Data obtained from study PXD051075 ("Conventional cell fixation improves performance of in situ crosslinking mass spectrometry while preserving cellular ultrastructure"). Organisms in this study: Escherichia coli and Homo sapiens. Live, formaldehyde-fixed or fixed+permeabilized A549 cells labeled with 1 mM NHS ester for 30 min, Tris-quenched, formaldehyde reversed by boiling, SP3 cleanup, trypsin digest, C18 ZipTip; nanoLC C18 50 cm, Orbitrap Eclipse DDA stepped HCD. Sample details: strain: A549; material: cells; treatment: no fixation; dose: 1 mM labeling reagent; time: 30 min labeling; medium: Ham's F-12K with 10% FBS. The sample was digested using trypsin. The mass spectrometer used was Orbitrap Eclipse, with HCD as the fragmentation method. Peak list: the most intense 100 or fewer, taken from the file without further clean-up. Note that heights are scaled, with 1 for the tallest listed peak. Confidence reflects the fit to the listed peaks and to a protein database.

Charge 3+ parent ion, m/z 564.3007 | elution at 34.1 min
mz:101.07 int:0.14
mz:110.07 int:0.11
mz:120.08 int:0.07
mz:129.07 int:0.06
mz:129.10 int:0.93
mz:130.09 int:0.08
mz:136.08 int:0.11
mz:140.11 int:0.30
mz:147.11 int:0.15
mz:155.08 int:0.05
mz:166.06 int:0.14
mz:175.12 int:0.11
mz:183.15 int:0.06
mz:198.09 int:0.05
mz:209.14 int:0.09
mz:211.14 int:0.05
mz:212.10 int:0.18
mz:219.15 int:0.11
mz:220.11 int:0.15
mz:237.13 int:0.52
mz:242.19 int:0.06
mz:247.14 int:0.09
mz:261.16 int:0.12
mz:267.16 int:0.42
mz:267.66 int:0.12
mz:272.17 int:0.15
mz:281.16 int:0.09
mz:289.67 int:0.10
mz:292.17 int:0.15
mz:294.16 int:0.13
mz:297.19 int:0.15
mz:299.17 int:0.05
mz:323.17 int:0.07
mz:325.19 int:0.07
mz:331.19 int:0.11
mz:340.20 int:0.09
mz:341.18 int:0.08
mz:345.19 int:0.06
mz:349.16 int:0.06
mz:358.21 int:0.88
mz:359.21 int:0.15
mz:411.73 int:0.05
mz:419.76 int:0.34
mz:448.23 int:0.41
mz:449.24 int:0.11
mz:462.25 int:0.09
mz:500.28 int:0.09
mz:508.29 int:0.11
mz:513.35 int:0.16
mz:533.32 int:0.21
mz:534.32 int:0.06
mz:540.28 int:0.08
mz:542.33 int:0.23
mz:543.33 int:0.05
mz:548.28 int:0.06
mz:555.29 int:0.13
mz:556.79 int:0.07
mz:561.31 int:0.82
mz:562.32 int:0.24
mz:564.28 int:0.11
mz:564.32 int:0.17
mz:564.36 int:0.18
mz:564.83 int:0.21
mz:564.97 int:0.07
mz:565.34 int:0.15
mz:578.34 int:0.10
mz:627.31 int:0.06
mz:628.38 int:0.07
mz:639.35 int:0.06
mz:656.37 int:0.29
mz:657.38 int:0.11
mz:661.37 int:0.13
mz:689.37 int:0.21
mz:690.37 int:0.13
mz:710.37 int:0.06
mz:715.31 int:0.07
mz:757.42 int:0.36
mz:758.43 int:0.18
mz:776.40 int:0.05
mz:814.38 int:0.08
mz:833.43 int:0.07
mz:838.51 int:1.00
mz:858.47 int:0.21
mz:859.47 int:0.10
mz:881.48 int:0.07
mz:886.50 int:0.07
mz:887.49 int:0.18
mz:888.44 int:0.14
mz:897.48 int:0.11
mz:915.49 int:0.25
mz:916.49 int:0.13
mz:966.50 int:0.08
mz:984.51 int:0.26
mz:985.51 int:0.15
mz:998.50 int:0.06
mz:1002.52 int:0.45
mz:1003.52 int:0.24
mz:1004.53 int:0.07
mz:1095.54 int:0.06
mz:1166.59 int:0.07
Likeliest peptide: VHGPGIQSGTTNK[Propionyl]PNK (fairly high, 90%)
Modifications: propionylation on K13 | Molecular formula: C72H119N23O24 | Monoisotopic mass: 1689.8798 Da | Precursor mass error: +0.3 ppm | Bonds covered: 13 of 15 | Source protein: Filamin-A (FLNA, P21333) | Location: 1360-1375 | Species: Homo sapiens | Measured neutral mass: 1689.880 Da
Interpreted peaks: 147.11 -> y1 +K | 261.16 -> y2 +N | 358.21 -> y3 +P | 542.33 -> y4 +K[Propionyl] | 656.37 -> y5 +N | 757.42 -> y6 +T | 858.47 -> y7 +T | 915.49 -> y8 +G | 1002.52 -> y9 +S | 237.13 -> b2 +VH | 294.16 -> b3 +G | 448.23 -> b5 +PG | 561.31 -> b6 +I | 281.16 -> b6²⁺ | 689.37 -> b7 +Q | 345.19 -> b7²⁺ | 776.40 -> b8 +S | 833.43 -> b9 +G | 129.10 -> y1-H2O | 130.09 -> y1-NH3 | 340.20 -> y3-H2O | 341.18 -> y3-NH3 | 897.48 -> y8-H2O | 984.51 -> y9-H2O | 556.79 -> y10-H2O²⁺ | 209.14 -> a2 | 533.32 -> a6 | 155.08 -> GP internal | 212.10 -> PN internal | 299.17 -> NK[Propionyl] internal | 325.19 -> GPGI internal | 349.16 -> HGPG internal | 101.07 -> immonium Q | 110.07 -> immonium H | 359.21 -> y3 iso1 | 449.24 -> b5 iso1 | 534.32 -> a6 iso1 | 543.33 -> y4 iso1 | 562.32 -> b6 iso1 | 657.38 -> y5 iso1 | 690.37 -> b7 iso1 | 758.43 -> y6 iso1 | 859.47 -> y7 iso1 | 916.49 -> y8 iso1 | 985.51 -> y9-H2O iso1 | 1003.52 -> y9 iso1 | 1004.53 -> y9 iso2